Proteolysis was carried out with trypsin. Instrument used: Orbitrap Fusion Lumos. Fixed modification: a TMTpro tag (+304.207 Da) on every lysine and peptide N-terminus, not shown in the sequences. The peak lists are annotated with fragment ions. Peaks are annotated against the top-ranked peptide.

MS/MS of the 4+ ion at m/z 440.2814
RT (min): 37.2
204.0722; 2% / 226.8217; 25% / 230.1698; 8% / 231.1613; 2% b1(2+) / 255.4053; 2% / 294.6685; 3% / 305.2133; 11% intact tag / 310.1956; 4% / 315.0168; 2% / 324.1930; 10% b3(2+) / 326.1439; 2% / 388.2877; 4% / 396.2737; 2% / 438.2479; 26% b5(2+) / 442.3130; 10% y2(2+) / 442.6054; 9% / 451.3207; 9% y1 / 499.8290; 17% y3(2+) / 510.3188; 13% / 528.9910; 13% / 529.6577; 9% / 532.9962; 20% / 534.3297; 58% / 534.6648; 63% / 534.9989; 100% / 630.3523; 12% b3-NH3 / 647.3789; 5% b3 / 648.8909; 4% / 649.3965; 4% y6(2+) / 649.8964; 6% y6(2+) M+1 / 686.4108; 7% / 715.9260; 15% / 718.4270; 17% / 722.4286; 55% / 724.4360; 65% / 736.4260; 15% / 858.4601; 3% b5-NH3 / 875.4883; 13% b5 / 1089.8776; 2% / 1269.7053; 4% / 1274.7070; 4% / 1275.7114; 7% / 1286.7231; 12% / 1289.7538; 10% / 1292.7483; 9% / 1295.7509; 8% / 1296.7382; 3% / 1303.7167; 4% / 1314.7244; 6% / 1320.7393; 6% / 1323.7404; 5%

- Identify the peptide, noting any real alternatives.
  - RGEIDKK	0.99

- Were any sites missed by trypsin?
  Cleavage was missed after R1 and K6, for a total of 2.

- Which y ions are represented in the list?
  y1, y2, y3 and y6.

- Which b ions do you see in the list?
  b1, b3 and b5.